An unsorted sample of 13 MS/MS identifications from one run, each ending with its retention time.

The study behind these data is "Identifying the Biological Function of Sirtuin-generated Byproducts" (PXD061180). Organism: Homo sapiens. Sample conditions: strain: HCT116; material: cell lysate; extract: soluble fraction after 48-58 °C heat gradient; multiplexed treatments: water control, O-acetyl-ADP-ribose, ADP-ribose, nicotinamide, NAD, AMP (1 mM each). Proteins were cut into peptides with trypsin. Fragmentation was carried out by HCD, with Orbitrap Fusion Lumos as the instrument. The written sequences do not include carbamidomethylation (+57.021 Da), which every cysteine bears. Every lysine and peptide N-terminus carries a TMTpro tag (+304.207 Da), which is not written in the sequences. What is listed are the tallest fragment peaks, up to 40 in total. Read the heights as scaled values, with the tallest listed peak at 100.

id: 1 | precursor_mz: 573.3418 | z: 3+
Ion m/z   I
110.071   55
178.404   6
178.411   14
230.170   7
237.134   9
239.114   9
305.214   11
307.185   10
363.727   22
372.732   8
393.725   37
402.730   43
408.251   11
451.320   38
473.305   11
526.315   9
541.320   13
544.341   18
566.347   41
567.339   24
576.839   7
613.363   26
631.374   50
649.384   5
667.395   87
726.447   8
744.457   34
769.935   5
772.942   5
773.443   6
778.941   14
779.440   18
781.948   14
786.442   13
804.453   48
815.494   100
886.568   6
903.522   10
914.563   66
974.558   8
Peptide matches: {"PAASLAVHTDK": "99%"}
Marked peaks: 110.071 -> imm. H, 237.134 -> int(VH), 239.114 -> int(HT), 305.214 -> tag ion, 393.725 -> y4-H2O(2+), 402.730 -> y4(2+), 451.320 -> y1, 473.305 -> b2, 526.315 -> b8(2+), 544.341 -> b3, 566.347 -> y2, 567.339 -> p-H2O(3+), 576.839 -> b9(2+), 613.363 -> b4-H2O, 631.374 -> b4, 649.384 -> y3-H2O, 667.395 -> y3, 726.447 -> b5-H2O, 744.457 -> b5, 786.442 -> y4-H2O, 804.453 -> y4, 815.494 -> b6, 886.568 -> a7, 903.522 -> y5, 914.563 -> b7, 974.558 -> y6
RT (min): 20.5

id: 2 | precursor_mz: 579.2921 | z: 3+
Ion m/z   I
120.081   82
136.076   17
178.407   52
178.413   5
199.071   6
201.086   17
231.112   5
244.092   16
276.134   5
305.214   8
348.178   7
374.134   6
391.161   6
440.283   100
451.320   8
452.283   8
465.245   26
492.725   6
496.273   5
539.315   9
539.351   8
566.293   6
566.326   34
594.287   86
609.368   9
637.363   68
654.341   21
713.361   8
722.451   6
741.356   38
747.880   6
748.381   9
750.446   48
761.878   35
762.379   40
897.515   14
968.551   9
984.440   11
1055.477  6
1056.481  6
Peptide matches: {"FNALFAQGNYSEA": "99%"}
Marked peaks: 120.081 -> imm. F, 136.076 -> imm. Y, 201.086 -> y2-H2O, 305.214 -> tag ion, 452.283 -> b1, 566.326 -> b2, 609.368 -> a3, 637.363 -> b3, 722.451 -> a4, 750.446 -> b4, 897.515 -> b5, 968.551 -> b6
RT (min): 76.3

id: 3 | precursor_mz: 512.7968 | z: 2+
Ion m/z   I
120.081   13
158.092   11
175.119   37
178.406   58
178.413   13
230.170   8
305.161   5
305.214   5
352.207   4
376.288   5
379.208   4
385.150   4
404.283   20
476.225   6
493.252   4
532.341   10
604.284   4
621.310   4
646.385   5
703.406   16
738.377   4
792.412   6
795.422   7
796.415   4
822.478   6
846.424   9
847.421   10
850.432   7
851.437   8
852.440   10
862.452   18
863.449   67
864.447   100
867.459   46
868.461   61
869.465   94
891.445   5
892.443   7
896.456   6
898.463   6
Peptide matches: {"VAGNGFR": "98%"}
Marked peaks: 120.081 -> imm. F, 158.092 -> y1-NH3, 175.119 -> y1, 305.161 -> y2-NH3, 305.214 -> tag ion, 376.288 -> a1, 379.208 -> y3, 404.283 -> b1, 476.225 -> y4-NH3, 493.252 -> y4, 532.341 -> b3, 604.284 -> y6-NH3, 621.310 -> y6, 646.385 -> b4, 703.406 -> b5
RT (min): 11.9

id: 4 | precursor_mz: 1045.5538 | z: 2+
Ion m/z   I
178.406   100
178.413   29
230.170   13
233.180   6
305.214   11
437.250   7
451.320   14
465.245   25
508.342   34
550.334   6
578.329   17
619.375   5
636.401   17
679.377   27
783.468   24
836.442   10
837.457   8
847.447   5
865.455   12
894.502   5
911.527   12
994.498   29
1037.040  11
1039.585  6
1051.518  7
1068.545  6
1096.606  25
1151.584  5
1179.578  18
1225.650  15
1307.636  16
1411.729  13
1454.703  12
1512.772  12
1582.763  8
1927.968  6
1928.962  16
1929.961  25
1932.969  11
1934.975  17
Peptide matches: {"CLTWEGQQFQGK": "99%"}
Marked peaks: 305.214 -> tag ion, 437.250 -> a1, 451.320 -> y1, 465.245 -> b1, 508.342 -> y2, 550.334 -> a2, 578.329 -> b2, 619.375 -> y3-NH3, 636.401 -> y3, 679.377 -> b3, 783.468 -> y4, 837.457 -> a4, 847.447 -> b4-H2O, 865.455 -> b4, 894.502 -> y5-NH3, 911.527 -> y5, 994.498 -> b5, 1037.040 -> p-NH3(2+), 1039.585 -> y6, 1051.518 -> b6, 1096.606 -> y7, 1151.584 -> a7, 1179.578 -> b7, 1225.650 -> y8, 1307.636 -> b8, 1411.729 -> y9, 1454.703 -> b9, 1512.772 -> y10, 1582.763 -> b10
RT (min): 42.8

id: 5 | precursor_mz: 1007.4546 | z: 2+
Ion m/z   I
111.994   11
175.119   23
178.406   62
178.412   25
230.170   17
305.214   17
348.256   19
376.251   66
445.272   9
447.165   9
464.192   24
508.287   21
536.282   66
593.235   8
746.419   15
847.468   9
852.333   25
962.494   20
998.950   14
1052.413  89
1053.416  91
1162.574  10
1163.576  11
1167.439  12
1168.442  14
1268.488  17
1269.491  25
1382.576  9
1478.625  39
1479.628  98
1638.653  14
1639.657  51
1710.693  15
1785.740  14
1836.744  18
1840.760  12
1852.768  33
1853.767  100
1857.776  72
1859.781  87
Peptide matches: {"ACPLTDAECVECER": "99%"}
Marked peaks: 175.119 -> y1, 305.214 -> tag ion, 348.256 -> a1, 376.251 -> b1, 447.165 -> y3-NH3, 464.192 -> y3, 508.287 -> a2, 536.282 -> b2, 593.235 -> y4, 746.419 -> b4, 847.468 -> b5, 852.333 -> y6, 962.494 -> b6, 1052.413 -> y8, 1053.416 -> y8 iso1, 1162.574 -> b8, 1163.576 -> b8 iso1, 1167.439 -> y9, 1168.442 -> y9 iso1, 1268.488 -> y10, 1269.491 -> y10 iso1, 1478.625 -> y12, 1638.653 -> y13
RT (min): 21.5

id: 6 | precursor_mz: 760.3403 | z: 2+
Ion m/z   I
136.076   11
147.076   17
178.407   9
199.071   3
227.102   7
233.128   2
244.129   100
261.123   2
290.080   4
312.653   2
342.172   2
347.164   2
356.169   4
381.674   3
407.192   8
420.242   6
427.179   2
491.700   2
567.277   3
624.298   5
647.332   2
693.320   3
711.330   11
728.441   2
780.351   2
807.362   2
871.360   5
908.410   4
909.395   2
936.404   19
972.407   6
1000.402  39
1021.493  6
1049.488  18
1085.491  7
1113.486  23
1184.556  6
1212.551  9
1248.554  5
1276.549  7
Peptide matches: {"DM(ox)GSCEIYPQ": "99%"}
Marked peaks: 136.076 -> imm. Y, 147.076 -> y1, 227.102 -> y2-NH3, 233.128 -> int(YP-CO), 244.129 -> y2, 261.123 -> int(YP), 290.080 -> int(CE), 407.192 -> y3, 420.242 -> b1, 567.277 -> b2, 624.298 -> b3, 647.332 -> b4-CH4SO, 693.320 -> b4-H2O, 711.330 -> b4, 807.362 -> b5-CH4SO, 871.360 -> b5, 936.404 -> b6-CH4SO, 972.407 -> a6, 1000.402 -> b6, 1049.488 -> b7-CH4SO, 1085.491 -> a7, 1113.486 -> b7, 1212.551 -> b8-CH4SO, 1248.554 -> a8, 1276.549 -> b8
RT (min): 17.1

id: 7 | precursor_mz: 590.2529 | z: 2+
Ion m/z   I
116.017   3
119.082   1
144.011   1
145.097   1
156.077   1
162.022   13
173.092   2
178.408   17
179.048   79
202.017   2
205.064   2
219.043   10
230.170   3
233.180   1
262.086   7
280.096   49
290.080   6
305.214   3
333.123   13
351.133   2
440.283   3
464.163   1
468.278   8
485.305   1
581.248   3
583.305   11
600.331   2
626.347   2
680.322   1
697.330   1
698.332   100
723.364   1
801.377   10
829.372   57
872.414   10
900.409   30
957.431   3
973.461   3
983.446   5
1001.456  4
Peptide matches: {"YDDMATC": "99%"}
Marked peaks: 145.097 -> int(AT-CO), 173.092 -> int(AT), 179.048 -> y1, 262.086 -> y2-H2O, 280.096 -> y2, 305.214 -> tag ion, 333.123 -> y3-H2O, 351.133 -> y3, 440.283 -> a1, 464.163 -> y4-H2O, 468.278 -> b1, 581.248 -> p-H2O(2+), 583.305 -> b2, 680.322 -> b3-H2O, 698.332 -> b3, 801.377 -> a4, 829.372 -> b4, 872.414 -> a5, 900.409 -> b5, 973.461 -> a6, 983.446 -> b6-H2O, 1001.456 -> b6
RT (min): 15.2

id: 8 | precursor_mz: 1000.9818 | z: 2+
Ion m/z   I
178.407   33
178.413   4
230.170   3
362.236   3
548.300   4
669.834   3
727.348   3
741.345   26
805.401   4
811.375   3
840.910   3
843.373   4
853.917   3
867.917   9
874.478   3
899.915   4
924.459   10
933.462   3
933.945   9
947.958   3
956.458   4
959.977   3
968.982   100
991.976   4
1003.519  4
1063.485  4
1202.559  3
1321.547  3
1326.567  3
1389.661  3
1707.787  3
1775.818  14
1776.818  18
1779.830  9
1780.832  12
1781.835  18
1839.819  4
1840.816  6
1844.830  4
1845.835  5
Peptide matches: {"GGEQEEERFDGM(ox)LLA": "99%"}
Marked peaks: 362.236 -> b1, 548.300 -> b3, 741.345 -> b10(2+), 805.401 -> b5, 843.373 -> b12(2+), 874.478 -> y8-CH4SO, 899.915 -> b13(2+), 956.458 -> b14(2+), 968.982 -> p-CH4SO(2+), 991.976 -> p-H2O(2+), 1003.519 -> y9-CH4SO, 1063.485 -> b7, 1202.559 -> b8-NH3, 1389.661 -> y12-CH4SO
RT (min): 33.4

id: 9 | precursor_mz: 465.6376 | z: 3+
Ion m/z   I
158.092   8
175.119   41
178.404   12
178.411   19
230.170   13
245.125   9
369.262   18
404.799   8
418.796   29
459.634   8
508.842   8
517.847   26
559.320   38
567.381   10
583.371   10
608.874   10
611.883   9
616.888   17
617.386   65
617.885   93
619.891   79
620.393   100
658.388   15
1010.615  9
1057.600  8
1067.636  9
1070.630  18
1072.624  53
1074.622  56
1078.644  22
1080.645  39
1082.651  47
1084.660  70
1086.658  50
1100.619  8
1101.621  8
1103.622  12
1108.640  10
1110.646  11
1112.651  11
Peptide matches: {"KVPTVSR": "99%"}
Marked peaks: 158.092 -> y1-NH3, 175.119 -> y1, 245.125 -> y2-NH3, 369.262 -> b1(2+), 418.796 -> b2(2+), 459.634 -> p-H2O(3+), 508.842 -> b4-H2O(2+), 517.847 -> b4(2+), 559.320 -> y5, 567.381 -> b5(2+), 658.388 -> y6
RT (min): 12.7

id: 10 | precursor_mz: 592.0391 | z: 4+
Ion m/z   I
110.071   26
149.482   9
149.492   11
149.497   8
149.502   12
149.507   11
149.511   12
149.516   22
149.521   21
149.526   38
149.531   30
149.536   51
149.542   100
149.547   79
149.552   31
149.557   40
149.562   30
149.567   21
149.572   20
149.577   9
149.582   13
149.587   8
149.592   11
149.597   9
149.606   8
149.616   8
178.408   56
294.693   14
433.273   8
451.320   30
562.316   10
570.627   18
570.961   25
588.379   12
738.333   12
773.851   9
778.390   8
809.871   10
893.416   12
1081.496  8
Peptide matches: {"QETDDTSHQEAACHK": "99%"}
Marked peaks: 110.071 -> imm. H, 294.693 -> y2(2+), 433.273 -> b1, 451.320 -> y1, 562.316 -> b2, 588.379 -> y2, 738.333 -> b10(2+), 773.851 -> b11(2+), 778.390 -> b4, 893.416 -> b5, 1081.496 -> b7
RT (min): 8.4

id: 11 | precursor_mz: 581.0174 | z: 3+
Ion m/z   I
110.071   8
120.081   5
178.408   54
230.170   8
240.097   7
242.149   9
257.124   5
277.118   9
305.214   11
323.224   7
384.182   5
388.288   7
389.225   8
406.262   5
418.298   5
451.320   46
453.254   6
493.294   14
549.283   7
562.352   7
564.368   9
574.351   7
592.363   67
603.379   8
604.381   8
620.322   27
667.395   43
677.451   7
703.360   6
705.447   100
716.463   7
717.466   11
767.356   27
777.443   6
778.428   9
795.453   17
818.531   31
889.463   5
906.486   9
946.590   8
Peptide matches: {"TSVLLQQSEK": "99%"}
Marked peaks: 242.149 -> int(LQ), 257.124 -> int(QQ), 305.214 -> tag ion, 389.225 -> y4-H2O(2+), 406.262 -> b1, 451.320 -> y1, 453.254 -> y5-H2O(2+), 493.294 -> b2, 562.352 -> y2-H2O, 564.368 -> a3, 574.351 -> b3-H2O, 592.363 -> b3, 667.395 -> y3, 677.451 -> a4, 705.447 -> b4, 777.443 -> y4-H2O, 778.428 -> y4-NH3, 795.453 -> y4, 818.531 -> b5, 906.486 -> y5-NH3, 946.590 -> b6
RT (min): 30.5

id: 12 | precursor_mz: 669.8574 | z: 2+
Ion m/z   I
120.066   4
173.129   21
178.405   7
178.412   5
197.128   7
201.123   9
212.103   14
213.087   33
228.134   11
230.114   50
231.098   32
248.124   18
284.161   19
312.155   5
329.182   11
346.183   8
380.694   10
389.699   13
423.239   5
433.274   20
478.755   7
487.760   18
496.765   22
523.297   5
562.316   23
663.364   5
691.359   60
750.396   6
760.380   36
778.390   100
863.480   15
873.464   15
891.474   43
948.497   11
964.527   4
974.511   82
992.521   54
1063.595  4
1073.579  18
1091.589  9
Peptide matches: {"QEESITVQT": "99%"}
Marked peaks: 120.066 -> y1, 173.129 -> int(SI-CO), 201.123 -> int(SI), 228.134 -> int(VQ), 230.114 -> y2-H2O, 231.098 -> y2-NH3, 248.124 -> y2, 329.182 -> y3-H2O, 433.274 -> b1, 562.316 -> b2, 663.364 -> a3, 691.359 -> b3, 750.396 -> a4, 760.380 -> b4-H2O, 778.390 -> b4, 863.480 -> a5, 873.464 -> b5-H2O, 891.474 -> b5, 964.527 -> a6, 974.511 -> b6-H2O, 992.521 -> b6, 1063.595 -> a7, 1073.579 -> b7-H2O, 1091.589 -> b7
RT (min): 18.6

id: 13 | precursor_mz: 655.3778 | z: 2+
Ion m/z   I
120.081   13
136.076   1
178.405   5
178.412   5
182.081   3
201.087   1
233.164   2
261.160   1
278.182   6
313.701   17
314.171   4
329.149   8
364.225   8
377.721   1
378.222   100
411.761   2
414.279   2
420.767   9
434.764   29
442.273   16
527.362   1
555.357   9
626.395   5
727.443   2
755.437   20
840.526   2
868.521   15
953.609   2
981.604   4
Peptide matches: {"HIAELIFY": "99%"}
Marked peaks: 120.081 -> imm. F, 136.076 -> imm. Y, 182.081 -> y1, 201.087 -> int(AE), 233.164 -> int(IF-CO), 261.160 -> int(IF), 314.171 -> int(IAE), 329.149 -> y2, 378.222 -> b4(2+), 414.279 -> a1, 434.764 -> b5(2+), 442.273 -> b1, 527.362 -> a2, 555.357 -> b2, 626.395 -> b3, 727.443 -> a4, 755.437 -> b4, 840.526 -> a5, 868.521 -> b5, 953.609 -> a6, 981.604 -> b6
RT (min): 77.7